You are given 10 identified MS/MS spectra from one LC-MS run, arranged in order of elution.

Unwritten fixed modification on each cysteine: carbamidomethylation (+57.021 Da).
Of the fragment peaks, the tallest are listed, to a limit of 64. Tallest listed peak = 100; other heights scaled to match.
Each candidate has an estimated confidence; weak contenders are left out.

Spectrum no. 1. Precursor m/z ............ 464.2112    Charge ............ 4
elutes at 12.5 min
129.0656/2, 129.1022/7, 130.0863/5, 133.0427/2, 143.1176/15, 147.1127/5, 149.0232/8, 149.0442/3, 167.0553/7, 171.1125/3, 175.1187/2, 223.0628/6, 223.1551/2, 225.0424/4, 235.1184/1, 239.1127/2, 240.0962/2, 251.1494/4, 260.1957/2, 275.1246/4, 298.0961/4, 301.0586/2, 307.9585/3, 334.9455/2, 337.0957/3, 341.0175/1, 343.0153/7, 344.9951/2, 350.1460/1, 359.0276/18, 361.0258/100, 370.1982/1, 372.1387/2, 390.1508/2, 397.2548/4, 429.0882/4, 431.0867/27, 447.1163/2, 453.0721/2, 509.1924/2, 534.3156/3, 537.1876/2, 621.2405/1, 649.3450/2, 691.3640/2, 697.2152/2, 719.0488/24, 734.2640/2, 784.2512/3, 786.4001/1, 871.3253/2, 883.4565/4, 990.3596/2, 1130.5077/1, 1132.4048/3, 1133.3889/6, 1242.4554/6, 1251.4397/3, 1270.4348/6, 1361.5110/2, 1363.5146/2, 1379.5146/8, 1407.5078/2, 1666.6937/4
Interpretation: AVQQCHCSPHDHHLK
Chance of being right: 0.90
Runners-up: -
Modified residues: only the fixed ones
Order not fixed by the main ion series: A1-V2, Q3-H6, C7-S8
Matched peaks:
147.11	y1+
260.20	y2+
397.25	y3+
534.32	y4+
649.35	y5+
786.40	y6+
883.46	y7+
1130.51	y9+
171.11	b2+
129.10	y1-H2O+
130.09	y1-NH3+
1666.69	y13-NH3+
143.12	a2+
133.04	imm C(cam)

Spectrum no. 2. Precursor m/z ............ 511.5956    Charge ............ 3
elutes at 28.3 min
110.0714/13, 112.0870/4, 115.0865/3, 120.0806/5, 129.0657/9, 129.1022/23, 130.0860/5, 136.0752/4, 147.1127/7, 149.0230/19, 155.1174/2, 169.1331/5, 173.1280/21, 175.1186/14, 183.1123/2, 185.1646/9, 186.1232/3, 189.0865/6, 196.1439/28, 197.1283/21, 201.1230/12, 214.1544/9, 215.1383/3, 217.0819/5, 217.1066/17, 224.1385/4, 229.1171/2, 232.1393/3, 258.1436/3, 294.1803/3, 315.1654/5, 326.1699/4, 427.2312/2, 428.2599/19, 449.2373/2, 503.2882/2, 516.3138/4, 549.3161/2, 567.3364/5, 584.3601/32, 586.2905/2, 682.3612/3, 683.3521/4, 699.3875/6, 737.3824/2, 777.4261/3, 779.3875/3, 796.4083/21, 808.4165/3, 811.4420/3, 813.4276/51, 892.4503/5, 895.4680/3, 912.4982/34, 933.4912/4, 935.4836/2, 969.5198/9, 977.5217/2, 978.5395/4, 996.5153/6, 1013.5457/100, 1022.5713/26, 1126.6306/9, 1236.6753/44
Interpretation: VLEEEHLAEHAQK
Chance of being right: 0.90
Runners-up: -
Modified residues: none
Order not fixed by the main ion series: V1-E5, H6-L7, A8-Q12
Matched peaks:
147.11	y1+
683.35	y6+
933.49	y8+
129.10	y1-H2O+
130.09	y1-NH3+
258.14	y2-NH3+
185.16	a2+
110.07	imm H

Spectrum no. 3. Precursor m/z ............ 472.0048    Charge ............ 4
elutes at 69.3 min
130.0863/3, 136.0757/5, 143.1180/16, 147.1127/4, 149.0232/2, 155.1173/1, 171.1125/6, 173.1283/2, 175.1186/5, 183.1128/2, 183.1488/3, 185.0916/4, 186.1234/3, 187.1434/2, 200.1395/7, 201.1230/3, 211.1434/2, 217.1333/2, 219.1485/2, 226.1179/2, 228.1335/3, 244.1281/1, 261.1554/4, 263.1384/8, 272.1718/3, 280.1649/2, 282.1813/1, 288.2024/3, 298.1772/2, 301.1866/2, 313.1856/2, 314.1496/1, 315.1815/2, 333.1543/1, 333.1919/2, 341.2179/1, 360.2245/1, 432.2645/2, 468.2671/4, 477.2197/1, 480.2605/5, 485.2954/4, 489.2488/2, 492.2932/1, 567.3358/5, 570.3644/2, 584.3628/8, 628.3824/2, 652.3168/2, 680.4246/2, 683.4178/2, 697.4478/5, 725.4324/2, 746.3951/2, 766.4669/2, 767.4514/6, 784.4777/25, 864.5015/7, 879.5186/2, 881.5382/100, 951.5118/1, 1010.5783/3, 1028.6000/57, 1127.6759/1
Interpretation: FGKFPSAVTHNEPLVNK
Chance of being right: 0.90
Runners-up: -
Modified residues: none
Order not fixed by the main ion series: F1-K3, P5-E12, P13-L14
Matched peaks:
147.11	y1+
261.16	y2+
360.22	y3+
570.36	y5+
333.19	b3+
480.26	b4+
130.09	y1-NH3+
244.13	y2-NH3+
315.18	b3-H2O+

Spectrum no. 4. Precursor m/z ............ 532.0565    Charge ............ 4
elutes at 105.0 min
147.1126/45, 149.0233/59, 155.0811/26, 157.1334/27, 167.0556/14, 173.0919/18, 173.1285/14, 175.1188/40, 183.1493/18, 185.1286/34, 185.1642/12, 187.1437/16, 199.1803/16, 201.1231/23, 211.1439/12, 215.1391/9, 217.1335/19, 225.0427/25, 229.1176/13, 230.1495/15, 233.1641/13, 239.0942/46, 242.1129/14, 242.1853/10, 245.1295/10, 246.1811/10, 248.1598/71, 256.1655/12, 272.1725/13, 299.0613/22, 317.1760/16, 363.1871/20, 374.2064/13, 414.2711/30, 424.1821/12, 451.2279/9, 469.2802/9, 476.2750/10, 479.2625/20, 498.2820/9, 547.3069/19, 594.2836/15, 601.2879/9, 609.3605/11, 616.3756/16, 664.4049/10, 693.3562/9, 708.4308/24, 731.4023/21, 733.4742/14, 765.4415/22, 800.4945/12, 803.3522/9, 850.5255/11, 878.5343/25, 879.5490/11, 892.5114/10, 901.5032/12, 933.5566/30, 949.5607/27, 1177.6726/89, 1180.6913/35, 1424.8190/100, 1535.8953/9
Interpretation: EAASTLKPFPRPIGIALDTK
Chance of being right: 0.90
Runners-up: -
Modified residues: none
Order not fixed by the main ion series: E1-K7, P8-F9, P10-I15
Matched peaks:
147.11	y1+
248.16	y2+
363.19	y3+
476.28	y4+
547.31	y5+
1180.69	y11+
1424.82	y13+
230.15	y2-H2O+
1535.90	y14-NH3+
173.09	a2+
498.28	PFPR internal

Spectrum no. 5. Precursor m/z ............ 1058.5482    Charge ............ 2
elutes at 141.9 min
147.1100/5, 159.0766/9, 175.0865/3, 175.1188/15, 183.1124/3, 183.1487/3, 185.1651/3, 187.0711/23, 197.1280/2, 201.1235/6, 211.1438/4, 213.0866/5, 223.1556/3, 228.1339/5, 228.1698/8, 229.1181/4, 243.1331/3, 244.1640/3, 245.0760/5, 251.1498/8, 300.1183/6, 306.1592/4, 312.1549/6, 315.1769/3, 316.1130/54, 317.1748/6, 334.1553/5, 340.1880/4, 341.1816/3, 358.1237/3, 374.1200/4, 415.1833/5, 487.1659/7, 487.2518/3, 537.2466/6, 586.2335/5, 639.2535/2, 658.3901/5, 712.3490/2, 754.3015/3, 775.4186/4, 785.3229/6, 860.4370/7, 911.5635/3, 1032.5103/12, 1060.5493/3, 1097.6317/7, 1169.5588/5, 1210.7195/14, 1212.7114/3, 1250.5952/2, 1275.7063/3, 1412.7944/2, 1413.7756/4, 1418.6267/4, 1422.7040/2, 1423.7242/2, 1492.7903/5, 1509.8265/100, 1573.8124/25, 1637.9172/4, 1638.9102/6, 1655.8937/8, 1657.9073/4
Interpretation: DAEVKPSDIGEIILVGGM[+15.9949]TR
Chance of being right: 0.90
Runners-up: -
Modified residues: oxidation on M18
Order not fixed by the main ion series: D1-A2, P6-V15, G16-T19
Matched peaks:
175.12	y1+
537.25	y5+
1573.81	y15+
187.07	b2+
316.11	b3+
415.18	b4+
911.56	y9-CH4SO+
1097.63	y11-CH4SO+
1210.72	y12-CH4SO+
1509.83	y15-CH4SO+
1637.92	y16-CH4SO+
159.08	a2+
300.12	PSD internal
1638.91	y16-CH4SO+ M+1

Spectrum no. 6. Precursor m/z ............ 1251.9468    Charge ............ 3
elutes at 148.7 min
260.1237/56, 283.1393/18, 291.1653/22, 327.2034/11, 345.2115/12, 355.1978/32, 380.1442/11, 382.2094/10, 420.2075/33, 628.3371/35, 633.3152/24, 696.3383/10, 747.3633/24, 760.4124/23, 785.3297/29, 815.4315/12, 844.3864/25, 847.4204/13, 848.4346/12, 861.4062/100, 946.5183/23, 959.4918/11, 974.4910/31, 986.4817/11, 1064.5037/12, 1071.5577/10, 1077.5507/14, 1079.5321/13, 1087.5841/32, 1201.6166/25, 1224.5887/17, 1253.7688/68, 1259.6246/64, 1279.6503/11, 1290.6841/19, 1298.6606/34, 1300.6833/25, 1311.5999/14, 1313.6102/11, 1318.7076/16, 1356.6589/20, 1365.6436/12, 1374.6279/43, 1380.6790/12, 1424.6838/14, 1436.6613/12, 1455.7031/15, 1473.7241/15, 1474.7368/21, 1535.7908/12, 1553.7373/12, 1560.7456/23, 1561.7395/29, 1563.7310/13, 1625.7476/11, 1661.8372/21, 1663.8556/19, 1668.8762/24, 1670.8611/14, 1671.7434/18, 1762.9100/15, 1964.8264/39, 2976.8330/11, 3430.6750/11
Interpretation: SATLPANVQHLSVMSNSNTLQSVDGDLLNNNVEGSK
Chance of being right: 0.90
Runners-up: -
Modified residues: none
Order not fixed by the main ion series: S1-T3, L4-L11, S12-V13, M14-Q21, G25-D26, N31-V32, G34-K36
Matched peaks:
291.17	y3+
420.21	y4+
633.32	y6+
747.36	y7+
861.41	y8+
974.49	y9+
1087.58	y10+
1259.62	y12+
1374.63	y13+
1473.72	y14+
1560.75	y15+
1311.60	y25++
260.12	b3+
1318.71	b13+
844.39	y8-NH3+
1356.66	y13-H2O+
1455.70	y14-H2O+
355.20	b4-H2O+
1201.62	b12-H2O+
1300.68	b13-H2O+
283.14	PAN internal
382.21	PANV internal
1474.74	y14+ M+1
1561.74	y15+ M+1

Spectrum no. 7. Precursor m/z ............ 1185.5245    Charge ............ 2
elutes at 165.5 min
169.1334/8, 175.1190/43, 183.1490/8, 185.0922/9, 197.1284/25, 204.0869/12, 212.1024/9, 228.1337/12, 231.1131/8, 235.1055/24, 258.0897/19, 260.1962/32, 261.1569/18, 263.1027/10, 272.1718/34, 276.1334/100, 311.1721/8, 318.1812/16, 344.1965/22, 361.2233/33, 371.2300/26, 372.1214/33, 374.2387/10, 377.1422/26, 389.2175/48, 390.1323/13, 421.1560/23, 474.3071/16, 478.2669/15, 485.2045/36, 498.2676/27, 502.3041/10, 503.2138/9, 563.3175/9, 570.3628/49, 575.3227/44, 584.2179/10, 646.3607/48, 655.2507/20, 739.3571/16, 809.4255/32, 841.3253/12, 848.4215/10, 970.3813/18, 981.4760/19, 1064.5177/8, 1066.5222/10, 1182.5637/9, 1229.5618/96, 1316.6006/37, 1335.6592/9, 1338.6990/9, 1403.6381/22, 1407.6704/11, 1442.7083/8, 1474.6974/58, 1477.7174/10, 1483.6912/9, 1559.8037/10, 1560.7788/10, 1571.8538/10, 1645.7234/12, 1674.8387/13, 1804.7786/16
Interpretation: AGFLLCSM[+15.9949]ASSPCYYAWELK
Chance of being right: 0.90
Runners-up: -
Modified residues: oxidation on M8
Order not fixed by the main ion series: A1-F3, C6-A9, P12-Y14, W17-E18, L19-K20
Matched peaks:
260.20	y2+
575.32	y4+
646.36	y5+
809.43	y6+
1229.56	y9+
1316.60	y10+
1403.64	y11+
276.13	b3+
389.22	b4+
502.30	b5+
371.23	y3-H2O+
1804.78	y15-CH4SO+
361.22	a4+
474.31	a5+
318.18	GFL internal
421.16	PCY internal
584.22	PCYY internal

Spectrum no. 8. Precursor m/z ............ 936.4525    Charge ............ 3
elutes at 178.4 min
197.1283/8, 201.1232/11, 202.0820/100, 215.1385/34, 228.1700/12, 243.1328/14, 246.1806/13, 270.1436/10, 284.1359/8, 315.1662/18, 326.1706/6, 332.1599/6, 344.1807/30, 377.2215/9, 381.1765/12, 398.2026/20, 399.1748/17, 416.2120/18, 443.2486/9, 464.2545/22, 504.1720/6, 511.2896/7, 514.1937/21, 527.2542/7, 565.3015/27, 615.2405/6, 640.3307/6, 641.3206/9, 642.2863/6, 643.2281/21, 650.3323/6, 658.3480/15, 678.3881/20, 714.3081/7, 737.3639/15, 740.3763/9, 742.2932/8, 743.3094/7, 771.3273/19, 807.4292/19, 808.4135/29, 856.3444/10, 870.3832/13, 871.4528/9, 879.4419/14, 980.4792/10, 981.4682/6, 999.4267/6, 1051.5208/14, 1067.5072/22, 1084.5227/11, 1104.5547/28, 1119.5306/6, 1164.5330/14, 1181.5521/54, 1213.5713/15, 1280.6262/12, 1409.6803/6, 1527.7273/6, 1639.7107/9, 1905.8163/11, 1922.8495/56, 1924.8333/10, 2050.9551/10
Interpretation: SNITLEVKPWDDEVNMEELTSMVK
Chance of being right: 0.99
Runners-up: -
Modified residues: none
Order not fixed by the main ion series: S1-N2, L5-E6, P9-W10, M16-E17, V23-K24
Matched peaks:
246.18	y2+
377.22	y3+
464.25	y4+
565.30	y5+
678.39	y6+
807.43	y7+
1067.51	y9+
1181.55	y10+
1280.63	y11+
1409.68	y12+
1639.71	y14+
1922.85	y16+
2050.96	y17+
202.08	b2+
315.17	b3+
416.21	b4+
658.35	b6+
443.25	b8++
1527.73	b13+
228.17	y2-H2O+
1164.53	y10-NH3+
1905.82	y16-NH3+
398.20	b4-H2O+
511.29	b5-H2O+
640.33	b6-H2O+
641.32	b6-NH3+
740.38	b7-NH3+
197.13	IT-H2O internal
215.14	IT internal
243.13	LE internal
326.17	TLE-H2O internal
344.18	TLE internal
504.17	NMEE internal
514.19	PWDD internal

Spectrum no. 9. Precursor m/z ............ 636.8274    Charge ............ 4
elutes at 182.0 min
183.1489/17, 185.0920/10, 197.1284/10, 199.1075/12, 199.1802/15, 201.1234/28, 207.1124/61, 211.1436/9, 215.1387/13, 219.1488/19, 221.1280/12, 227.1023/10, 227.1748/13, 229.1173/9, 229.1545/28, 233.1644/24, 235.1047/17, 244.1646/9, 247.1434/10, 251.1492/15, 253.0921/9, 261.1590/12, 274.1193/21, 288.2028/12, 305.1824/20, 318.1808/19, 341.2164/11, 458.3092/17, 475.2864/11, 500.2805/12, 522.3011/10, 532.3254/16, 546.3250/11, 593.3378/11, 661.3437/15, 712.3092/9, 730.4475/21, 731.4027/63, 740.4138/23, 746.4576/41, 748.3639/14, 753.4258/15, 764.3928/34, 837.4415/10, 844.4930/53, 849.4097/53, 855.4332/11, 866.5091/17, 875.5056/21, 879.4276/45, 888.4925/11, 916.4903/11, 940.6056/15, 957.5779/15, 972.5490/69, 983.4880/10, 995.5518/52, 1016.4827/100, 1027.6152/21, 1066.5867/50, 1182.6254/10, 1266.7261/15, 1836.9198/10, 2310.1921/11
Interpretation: YAIDRPSLIAEWLHDSMAGLGTK
Chance of being right: 0.90
Runners-up: -
Modified residues: none
Order not fixed by the main ion series: Y1-A2, I3-L8, I9-L13, S16-M17, G19-L20, G21-K23
Matched peaks:
305.18	y3+
475.29	y5+
546.33	y6+
764.39	y8+
879.43	y9+
1016.48	y10+
2310.19	y21+
235.10	b2+
916.49	b8+
201.12	y4-NH3++
207.11	a2+
888.49	a8+

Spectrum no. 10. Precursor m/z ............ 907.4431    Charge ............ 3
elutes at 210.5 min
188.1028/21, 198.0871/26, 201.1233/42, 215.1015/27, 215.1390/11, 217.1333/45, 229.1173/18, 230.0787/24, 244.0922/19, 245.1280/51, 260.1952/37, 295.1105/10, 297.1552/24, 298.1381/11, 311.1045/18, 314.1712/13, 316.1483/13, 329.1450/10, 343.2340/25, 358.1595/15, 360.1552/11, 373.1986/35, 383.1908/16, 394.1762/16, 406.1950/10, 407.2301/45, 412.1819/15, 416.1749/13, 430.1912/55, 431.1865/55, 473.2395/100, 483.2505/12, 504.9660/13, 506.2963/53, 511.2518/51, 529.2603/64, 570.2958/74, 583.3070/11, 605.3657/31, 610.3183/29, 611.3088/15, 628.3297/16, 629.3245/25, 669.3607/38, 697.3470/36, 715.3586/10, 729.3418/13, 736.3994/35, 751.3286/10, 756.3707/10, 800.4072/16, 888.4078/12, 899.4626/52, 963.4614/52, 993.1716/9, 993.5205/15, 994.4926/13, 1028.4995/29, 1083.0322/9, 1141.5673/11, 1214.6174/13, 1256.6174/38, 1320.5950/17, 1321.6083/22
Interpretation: NTVDVVSVNDPFIDLEYMVYM[+15.9949]IK
Chance of being right: 0.90
Runners-up: -
Modified residues: oxidation on M21
Order not fixed by the main ion series: N1-D4, V8-E16, I22-K23
Matched peaks:
260.20	y2+
407.23	y3+
570.30	y4+
669.36	y5+
800.41	y6+
963.46	y7+
430.19	b4+
529.26	b5+
628.33	b6+
715.36	b7+
343.23	y3-CH4SO+
506.30	y4-CH4SO+
605.37	y5-CH4SO+
736.40	y6-CH4SO+
899.46	y7-CH4SO+
1256.62	y10-CH4SO+
888.41	y14-NH3++
198.09	b2-H2O+
297.16	b3-H2O+
298.14	b3-NH3+
412.18	b4-H2O+
511.25	b5-H2O+
610.32	b6-H2O+
697.35	b7-H2O+
188.10	a2+
314.17	VDV internal
316.15	TVD internal
329.15	VND internal
358.16	DLE internal
360.16	DPF internal
394.18	YMV internal
406.20	LEY internal
416.17	SVND internal
473.24	DPFI internal

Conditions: Sample organism: Schistosoma mansoni. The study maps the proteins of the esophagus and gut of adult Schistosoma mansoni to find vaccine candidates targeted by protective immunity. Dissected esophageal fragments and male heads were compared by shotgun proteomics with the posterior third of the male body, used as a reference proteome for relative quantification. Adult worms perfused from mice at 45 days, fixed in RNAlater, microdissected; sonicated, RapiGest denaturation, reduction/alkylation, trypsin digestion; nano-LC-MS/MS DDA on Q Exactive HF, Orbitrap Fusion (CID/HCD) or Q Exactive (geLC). Proteins were cut into peptides with trypsin.